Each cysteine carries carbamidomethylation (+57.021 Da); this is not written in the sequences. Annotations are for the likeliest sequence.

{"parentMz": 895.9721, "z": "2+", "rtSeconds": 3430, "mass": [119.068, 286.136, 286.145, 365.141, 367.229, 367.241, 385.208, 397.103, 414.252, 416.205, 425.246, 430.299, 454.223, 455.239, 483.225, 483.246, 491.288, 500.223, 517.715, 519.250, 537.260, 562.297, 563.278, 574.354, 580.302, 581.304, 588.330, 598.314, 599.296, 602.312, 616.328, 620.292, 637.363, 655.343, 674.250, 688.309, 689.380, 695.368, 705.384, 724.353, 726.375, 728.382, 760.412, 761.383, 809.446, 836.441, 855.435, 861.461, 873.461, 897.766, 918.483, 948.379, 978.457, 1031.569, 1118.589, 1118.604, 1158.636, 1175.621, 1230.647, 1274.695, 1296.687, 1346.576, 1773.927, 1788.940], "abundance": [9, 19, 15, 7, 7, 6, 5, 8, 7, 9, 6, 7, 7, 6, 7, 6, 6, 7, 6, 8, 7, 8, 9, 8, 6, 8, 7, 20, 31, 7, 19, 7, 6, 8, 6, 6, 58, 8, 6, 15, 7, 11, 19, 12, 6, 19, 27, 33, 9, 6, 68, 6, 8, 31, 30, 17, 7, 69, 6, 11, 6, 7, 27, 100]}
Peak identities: 430.299 [y4], 574.354 [y6], 689.380 [y7], 760.412 [y8], 861.461 [y9], 918.483 [y10], 1031.569 [y11], 1118.604 [y12], 1175.621 [y13], 1274.695 [y14], 616.328 [b6], 873.461 [b9], 836.441 [y18-H2O^2+], 286.136 [b3-H2O], 385.208 [b4-H2O], 598.314 [b6-H2O], 599.296 [b6-NH3], 655.343 [b7-H2O], 588.330 [a6]
Hits:
1) TTTVNVGSIGTADGSALVK (99%)
Chemical formula: C75H131N21O29 | Error: -7.0 ppm | Share of listed intensity explained: 48% | Bond coverage: 10 of 18 | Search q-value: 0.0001 | From protein: Exosome complex component RRP43 (EXOSC8, Q2KHU3) | Organism: Bos taurus | Observed mass: 1789.930 Da | Order not fixed by the main ion series: T1-N5, G14-S15, A16-K19

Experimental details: Sample: Bos taurus. The sample: strain: Holstein (donor dams); material: pooled embryos; setting: developed in vivo; time: blastocyst. Protease for the digest: trypsin. The instrument used was timsTOF Pro.